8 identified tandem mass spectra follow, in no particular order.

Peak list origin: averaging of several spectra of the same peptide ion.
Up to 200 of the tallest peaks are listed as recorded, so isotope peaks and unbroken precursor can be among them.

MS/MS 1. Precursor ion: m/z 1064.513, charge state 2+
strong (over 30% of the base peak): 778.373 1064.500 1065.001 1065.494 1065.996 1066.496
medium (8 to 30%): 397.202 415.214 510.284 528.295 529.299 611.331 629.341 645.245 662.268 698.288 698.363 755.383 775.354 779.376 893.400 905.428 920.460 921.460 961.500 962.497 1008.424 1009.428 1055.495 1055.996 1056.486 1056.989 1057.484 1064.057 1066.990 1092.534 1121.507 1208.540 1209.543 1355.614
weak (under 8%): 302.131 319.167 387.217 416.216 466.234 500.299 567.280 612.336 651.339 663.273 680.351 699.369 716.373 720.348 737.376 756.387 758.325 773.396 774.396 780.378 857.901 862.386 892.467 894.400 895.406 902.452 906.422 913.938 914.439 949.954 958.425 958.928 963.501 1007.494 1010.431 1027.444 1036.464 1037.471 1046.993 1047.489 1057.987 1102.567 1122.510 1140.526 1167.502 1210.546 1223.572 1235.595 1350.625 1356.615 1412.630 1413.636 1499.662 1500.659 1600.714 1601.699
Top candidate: ETALLTSGFSLDDPNTFGSR (very high, 99%)
Assignments: y(3) +GSR at 319.17, y(4) +F at 466.23, y(5) +T at 567.28, y(7) +PN at 778.37, y(8) +D at 893.40, y(9) +D at 1008.42, y(10) +L at 1121.51, y(11) +S at 1208.54, y(12) +F at 1355.61, y(13) +G at 1412.63, y(14) +S at 1499.66, y(15) +T at 1600.71, y(17)++ +LL at 913.94, b(3) +ETA at 302.13, b(4) +L at 415.21, b(5) +L at 528.30, b(6) +T at 629.34, b(7) +S at 716.37, b(8) +G at 773.40, b(9) +F at 920.46, b(10) +S at 1007.49, b(12) +LD at 1235.60, b(13) +D at 1350.63, y(17)-NH3++ at 905.43, b(4)-H2O at 397.20, b(5)-H2O at 510.28, b(6)-H2O at 611.33, b(7)-H2O at 698.36, b(8)-H2O at 755.38, b(9)-H2O at 902.45, b(11)-H2O at 1102.57, a(4) at 387.22, a(5) at 500.30, a(9) at 892.47, precursor-H2O++ at 1055.50, precursor-NH3++ at 1056.00, precursor++ at 1064.50, b(4) isotope at 416.22, b(5) isotope at 529.30, b(6)-H2O isotope at 612.34, b(7)-H2O isotope at 699.37, b(8)-H2O isotope at 756.39, y(7) isotope at 779.38, y(7) 2nd isotope at 780.38, y(8) isotope at 894.40, y(8) 2nd isotope at 895.41, y(17)++ isotope at 914.44, b(9) isotope at 921.46, y(9) isotope at 1009.43, y(9) 2nd isotope at 1010.43, precursor-NH3++ isotope at 1056.49, precursor-NH3++ 2nd isotope at 1056.99, precursor-NH3++ 3rd isotope at 1057.48, precursor++ isotope at 1065.00, precursor++ 2nd isotope at 1065.49, precursor++ 3rd isotope at 1066.00, y(10) isotope at 1122.51, y(11) isotope at 1209.54, y(11) 2nd isotope at 1210.55, y(12) isotope at 1356.62, y(13) isotope at 1413.64, y(14) isotope at 1500.66, y(15) isotope at 1601.70

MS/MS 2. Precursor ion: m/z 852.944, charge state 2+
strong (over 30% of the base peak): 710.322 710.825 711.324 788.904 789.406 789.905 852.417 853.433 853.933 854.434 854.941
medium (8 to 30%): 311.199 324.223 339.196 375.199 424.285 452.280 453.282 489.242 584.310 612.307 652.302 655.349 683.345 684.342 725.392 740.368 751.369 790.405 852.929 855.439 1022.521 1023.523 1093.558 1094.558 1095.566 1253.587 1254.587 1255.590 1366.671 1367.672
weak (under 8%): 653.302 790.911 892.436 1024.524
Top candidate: GAPLLC[Carbamidomethyl]AGITVYNPMK (very high, 99%)
Assignments: y(3) +PMK at 375.20, y(4) +N at 489.24, y(5) +Y at 652.30, y(6) +V at 751.37, y(9) +GIT at 1022.52, y(10) +A at 1093.56, y(11) +C[Carbamidomethyl] at 1253.59, y(12) +L at 1366.67, y(14)++ +PL at 788.90, b(4) at 339.20, b(5) +L at 452.28, b(6) +C[Carbamidomethyl] at 612.31, b(7) +A at 683.35, b(8) +G at 740.37, a(4) at 311.20, a(5) at 424.29, a(6) at 584.31, a(7) at 655.35, precursor++ at 852.93, internal PLL at 324.22, b(5) isotope at 453.28, y(5) isotope at 653.30, b(7) isotope at 684.34, y(14)++ isotope at 789.41, y(14)++ 2nd isotope at 789.91, y(14)++ 3rd isotope at 790.41, y(9) isotope at 1023.52, y(9) 2nd isotope at 1024.52, y(10) isotope at 1094.56, y(10) 2nd isotope at 1095.57, y(11) isotope at 1254.59, y(11) 2nd isotope at 1255.59, y(12) isotope at 1367.67

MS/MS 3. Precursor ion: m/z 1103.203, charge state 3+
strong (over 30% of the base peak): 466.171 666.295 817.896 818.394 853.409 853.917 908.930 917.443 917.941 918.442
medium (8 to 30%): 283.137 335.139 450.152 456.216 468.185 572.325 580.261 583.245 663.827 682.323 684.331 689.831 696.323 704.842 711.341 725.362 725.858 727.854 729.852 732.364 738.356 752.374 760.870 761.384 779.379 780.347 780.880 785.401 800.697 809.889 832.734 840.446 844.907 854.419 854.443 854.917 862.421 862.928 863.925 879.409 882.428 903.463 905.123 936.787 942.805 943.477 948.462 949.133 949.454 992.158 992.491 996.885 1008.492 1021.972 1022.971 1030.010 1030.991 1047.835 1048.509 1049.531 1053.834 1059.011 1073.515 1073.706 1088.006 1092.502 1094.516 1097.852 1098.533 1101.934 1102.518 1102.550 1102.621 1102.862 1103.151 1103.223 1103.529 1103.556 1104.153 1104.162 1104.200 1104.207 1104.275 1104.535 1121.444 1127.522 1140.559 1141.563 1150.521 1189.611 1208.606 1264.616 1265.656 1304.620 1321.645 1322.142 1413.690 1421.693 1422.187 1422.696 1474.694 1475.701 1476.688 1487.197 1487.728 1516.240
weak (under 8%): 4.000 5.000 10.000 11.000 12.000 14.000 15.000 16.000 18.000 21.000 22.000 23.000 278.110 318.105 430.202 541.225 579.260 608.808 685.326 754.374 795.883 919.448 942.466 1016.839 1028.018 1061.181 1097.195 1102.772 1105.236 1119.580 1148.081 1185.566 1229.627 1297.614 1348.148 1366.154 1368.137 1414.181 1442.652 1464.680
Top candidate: EIVQDVTLHDLDAANAQPQGGQDILSLMGQM (high, 90%)
Assignments: y(2) +QM at 278.11, y(3) +G at 335.14, y(4) +M at 466.17, y(5) +L at 579.26, y(6) +S at 666.30, y(7) +L at 779.38, y(14) at 1474.69, b(6) at 684.33, b(7) +T at 785.40, b(10) +LHD at 1150.52, b(12)++ +LD at 689.83, b(13)++ +A at 725.36, b(14)++ +A at 760.87, b(15)++ +N at 817.90, b(16)++ +A at 853.41, b(17)++ +Q at 917.44, b(19)++ +PQ at 1030.01, b(23)++ at 1208.61, b(25)++ +IL at 1321.65, b(27)++ +SL at 1421.69, b(28)++ +M at 1487.20, y(3)-NH3 at 318.11, y(7)-H2O at 761.38, b(14)-NH3++ at 752.37, b(16)-NH3++ at 844.91, b(17)-NH3++ at 908.93, b(20)-H2O++ at 1049.53, precursor-H2O+++ at 1097.20, internal PQG at 283.14, internal LMGQ at 430.20, internal PQGGQD at 583.25, b(6) isotope at 685.33, b(13)++ isotope at 725.86, b(15)++ isotope at 818.39, b(16)++ isotope at 853.92, b(16)++ 2nd isotope at 854.42, b(16)++ 3rd isotope at 854.92, b(17)++ isotope at 917.94, b(17)++ 2nd isotope at 918.44, b(25)++ isotope at 1322.14, b(27)++ isotope at 1422.19, b(27)++ 2nd isotope at 1422.70, y(14) isotope at 1475.70, y(14) 2nd isotope at 1476.69

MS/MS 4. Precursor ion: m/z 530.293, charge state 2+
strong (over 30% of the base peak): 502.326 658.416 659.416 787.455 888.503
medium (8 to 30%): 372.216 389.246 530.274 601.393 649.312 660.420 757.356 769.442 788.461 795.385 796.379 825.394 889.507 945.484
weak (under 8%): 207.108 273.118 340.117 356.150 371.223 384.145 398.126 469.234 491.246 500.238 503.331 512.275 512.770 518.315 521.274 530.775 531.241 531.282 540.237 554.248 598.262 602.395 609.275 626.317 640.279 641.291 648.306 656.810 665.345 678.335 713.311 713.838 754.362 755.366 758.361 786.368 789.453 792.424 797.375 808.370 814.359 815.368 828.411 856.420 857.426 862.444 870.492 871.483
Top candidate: GNTEGVITLR (very high, 99%)
Assignments: y(3) +TLR at 389.25, y(4) +I at 502.33, y(5) +V at 601.39, y(6) +G at 658.42, y(7) +E at 787.46, y(8) +T at 888.50, b(3) +GNT at 273.12, y(3)-NH3 at 372.22, y(7)-H2O at 769.44, y(8)-H2O at 870.49, y(8)-NH3 at 871.48, b(4)-H2O at 384.15, b(6)-H2O at 540.24, b(8)-H2O at 754.36, precursor-H2O++ at 521.27, internal GVIT at 371.22, y(4) isotope at 503.33, y(5) isotope at 602.40, y(6) isotope at 659.42, y(6) 2nd isotope at 660.42, b(8)-H2O isotope at 755.37, y(7) isotope at 788.46, y(7) 2nd isotope at 789.45, y(8) isotope at 889.51

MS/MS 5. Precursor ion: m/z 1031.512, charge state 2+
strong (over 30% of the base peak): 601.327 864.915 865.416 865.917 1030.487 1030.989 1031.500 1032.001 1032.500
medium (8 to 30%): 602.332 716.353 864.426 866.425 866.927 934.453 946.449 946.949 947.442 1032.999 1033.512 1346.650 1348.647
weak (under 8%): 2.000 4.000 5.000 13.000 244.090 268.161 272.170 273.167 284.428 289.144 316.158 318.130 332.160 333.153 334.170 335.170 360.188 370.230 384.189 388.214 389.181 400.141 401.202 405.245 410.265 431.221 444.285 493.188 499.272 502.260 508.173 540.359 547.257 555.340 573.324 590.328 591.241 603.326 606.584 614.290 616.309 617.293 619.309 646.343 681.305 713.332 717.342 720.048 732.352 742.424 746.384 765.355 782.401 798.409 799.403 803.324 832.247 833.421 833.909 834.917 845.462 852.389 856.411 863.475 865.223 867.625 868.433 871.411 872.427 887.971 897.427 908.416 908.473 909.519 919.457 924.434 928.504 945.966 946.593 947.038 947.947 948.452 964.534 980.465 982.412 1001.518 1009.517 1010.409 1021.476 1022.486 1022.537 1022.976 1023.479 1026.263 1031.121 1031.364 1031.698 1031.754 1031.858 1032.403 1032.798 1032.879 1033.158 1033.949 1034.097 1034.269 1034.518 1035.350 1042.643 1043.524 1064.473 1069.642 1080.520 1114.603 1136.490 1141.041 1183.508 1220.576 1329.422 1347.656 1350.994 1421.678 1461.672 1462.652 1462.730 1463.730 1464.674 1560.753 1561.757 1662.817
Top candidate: GIYPAVDPLDSTSTMLQ[Deamidated]PR (very high, 99%)
Assignments: y(2) +PR at 272.17, y(3) +Q[Deamidated] at 401.20, y(6) +TML at 746.38, y(7) +S at 833.42, y(8) +T at 934.45, y(9) +S at 1021.48, y(10) +D at 1136.49, y(12) +PL at 1346.65, y(13) +D at 1461.67, y(14) +V at 1560.75, y(16)++ +PA at 864.92, y(17)++ +Y at 946.45, b(3) +GIY at 334.17, b(4) +P at 431.22, b(5) +A at 502.26, b(6) +V at 601.33, b(7) +D at 716.35, y(3)-NH3 at 384.19, y(11)-H2O++ at 616.31, y(16)-NH3++ at 856.41, b(3)-H2O at 316.16, b(9)-H2O at 908.47, a(6) at 573.32, precursor-H2O++ at 1022.49, precursor-NH3++ at 1022.98, precursor++ at 1031.50, internal PAV at 268.16, internal YPA at 332.16, b(6) isotope at 602.33, b(6) 2nd isotope at 603.33, y(16)++ isotope at 865.42, y(16)++ 2nd isotope at 865.92, y(16)++ 3rd isotope at 866.43, y(17)++ isotope at 946.95, y(17)++ 2nd isotope at 947.44, y(17)++ 3rd isotope at 947.95, precursor-NH3++ isotope at 1023.48, y(12) isotope at 1347.66, y(13) isotope at 1462.65, y(14) isotope at 1561.76

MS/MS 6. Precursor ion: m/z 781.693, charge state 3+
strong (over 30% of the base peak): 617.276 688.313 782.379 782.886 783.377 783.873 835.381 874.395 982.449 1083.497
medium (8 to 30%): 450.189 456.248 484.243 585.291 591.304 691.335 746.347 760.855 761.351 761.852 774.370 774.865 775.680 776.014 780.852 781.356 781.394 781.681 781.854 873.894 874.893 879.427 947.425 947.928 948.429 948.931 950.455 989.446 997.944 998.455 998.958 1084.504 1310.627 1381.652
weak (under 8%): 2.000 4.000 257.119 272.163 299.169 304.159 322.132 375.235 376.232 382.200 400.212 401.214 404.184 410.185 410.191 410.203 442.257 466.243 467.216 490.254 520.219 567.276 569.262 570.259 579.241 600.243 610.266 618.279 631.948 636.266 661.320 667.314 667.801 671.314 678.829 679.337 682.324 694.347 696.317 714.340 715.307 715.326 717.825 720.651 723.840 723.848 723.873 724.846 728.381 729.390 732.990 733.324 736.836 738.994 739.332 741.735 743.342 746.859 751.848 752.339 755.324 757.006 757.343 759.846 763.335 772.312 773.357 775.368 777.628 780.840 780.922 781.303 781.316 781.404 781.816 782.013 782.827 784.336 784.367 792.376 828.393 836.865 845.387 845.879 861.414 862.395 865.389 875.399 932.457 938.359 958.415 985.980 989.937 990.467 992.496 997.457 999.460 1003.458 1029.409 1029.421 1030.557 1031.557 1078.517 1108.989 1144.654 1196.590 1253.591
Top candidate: GAGYTFGQDISEQFNHTN[Deamidated]SLR (very high, 99%)
Assignments: y(3) +SLR at 375.24, y(4) +N[Deamidated] at 490.25, y(5) +T at 591.30, y(6) +H at 728.38, y(8) +FN at 989.45, y(11)++ +SEQ at 667.31, y(12)++ +I at 723.85, y(14)++ +QD at 845.39, y(15)++ +G at 873.89, y(16)++ +F at 947.43, y(17)++ +T at 997.94, y(19)+++ +GY at 738.99, b(5) at 450.19, y(12)-NH3++ at 715.33, y(14)-NH3++ at 836.87, y(15)-NH3++ at 865.39, b(6)-H2O at 579.24, b(7)-H2O at 636.27, precursor-H2O+++ at 775.68, precursor+++ at 781.68, y(6) isotope at 729.39, y(19)+++ isotope at 739.33, precursor-H2O+++ isotope at 776.01, precursor+++ isotope at 782.01, y(14)++ isotope at 845.88, y(15)++ isotope at 874.40, y(15)++ 2nd isotope at 874.89, y(15)++ 3rd isotope at 875.40, y(16)++ isotope at 947.93, y(16)++ 2nd isotope at 948.43, y(16)++ 3rd isotope at 948.93, y(17)++ isotope at 998.46, y(17)++ 2nd isotope at 998.96, y(17)++ 3rd isotope at 999.46

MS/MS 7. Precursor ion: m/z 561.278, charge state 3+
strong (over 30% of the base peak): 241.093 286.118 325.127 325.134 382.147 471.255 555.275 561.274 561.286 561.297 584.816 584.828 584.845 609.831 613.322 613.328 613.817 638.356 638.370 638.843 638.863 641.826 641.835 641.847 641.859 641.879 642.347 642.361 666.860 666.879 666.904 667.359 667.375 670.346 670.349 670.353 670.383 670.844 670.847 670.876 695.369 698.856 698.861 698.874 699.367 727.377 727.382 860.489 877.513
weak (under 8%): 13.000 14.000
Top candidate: GGGGGGGGGGGLPM[Oxidation]TAPRPR (high, 90%)
Assignments: y(8)++ at 471.26, y(11)++ +GGL at 584.82, y(12)++ +G at 613.33, y(13)++ +G at 641.84, y(14)++ +G at 670.35, y(15)++ +G at 698.86, y(16)++ +G at 727.38, b(5) at 286.12, y(8)-CH4SO at 877.51, y(14)-CH4SO++ at 638.36, y(15)-CH4SO++ at 666.86, y(16)-CH4SO++ at 695.37, b(6)-H2O at 325.13, b(7)-H2O at 382.15, precursor-H2O+++ at 555.28, precursor+++ at 561.27, y(14)-CH4SO++ isotope at 638.86, y(15)-CH4SO++ isotope at 667.36, y(14)++ isotope at 670.84, y(15)++ isotope at 699.37

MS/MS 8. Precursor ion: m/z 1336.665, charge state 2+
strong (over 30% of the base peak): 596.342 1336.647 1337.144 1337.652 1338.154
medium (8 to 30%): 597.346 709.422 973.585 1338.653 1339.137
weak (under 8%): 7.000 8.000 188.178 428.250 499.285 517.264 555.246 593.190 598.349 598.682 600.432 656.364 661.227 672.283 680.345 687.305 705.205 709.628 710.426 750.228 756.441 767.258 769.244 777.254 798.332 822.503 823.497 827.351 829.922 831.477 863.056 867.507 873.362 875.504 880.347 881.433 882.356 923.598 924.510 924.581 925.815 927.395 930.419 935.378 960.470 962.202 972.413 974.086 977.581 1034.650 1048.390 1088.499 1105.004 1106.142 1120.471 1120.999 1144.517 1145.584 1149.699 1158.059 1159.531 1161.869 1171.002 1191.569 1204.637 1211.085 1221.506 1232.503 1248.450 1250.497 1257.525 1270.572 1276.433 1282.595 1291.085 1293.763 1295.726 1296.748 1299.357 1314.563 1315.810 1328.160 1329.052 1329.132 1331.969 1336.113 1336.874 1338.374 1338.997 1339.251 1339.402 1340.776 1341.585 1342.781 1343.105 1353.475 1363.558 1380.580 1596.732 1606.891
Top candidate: GFM[Oxidation]GDDQLGEALEGSDIVIIPAGVPR (high, 90%)
Assignments: y(4) at 428.25, y(5) +A at 499.29, y(6) +P at 596.34, y(7) +I at 709.42, y(8) +I at 822.50, y(10) +IV at 1034.65, y(11) +D at 1149.70, y(13) +GS at 1293.76, y(16) +ALE at 1606.89, b(7) at 767.26, b(8) +L at 880.35, b(12) at 1250.50, b(7)-NH3 at 750.23, b(9)-CH4SO at 873.36, b(10)-H2O at 1048.39, b(12)-H2O at 1232.50, precursor-NH3++ at 1328.16, precursor++ at 1336.65, y(6) isotope at 597.35, y(6) 2nd isotope at 598.35, y(7) isotope at 710.43, precursor++ isotope at 1337.14, precursor++ 2nd isotope at 1337.65, precursor++ 3rd isotope at 1338.15

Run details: Sample origin: Zea mays. Precursor fragmentation: CID.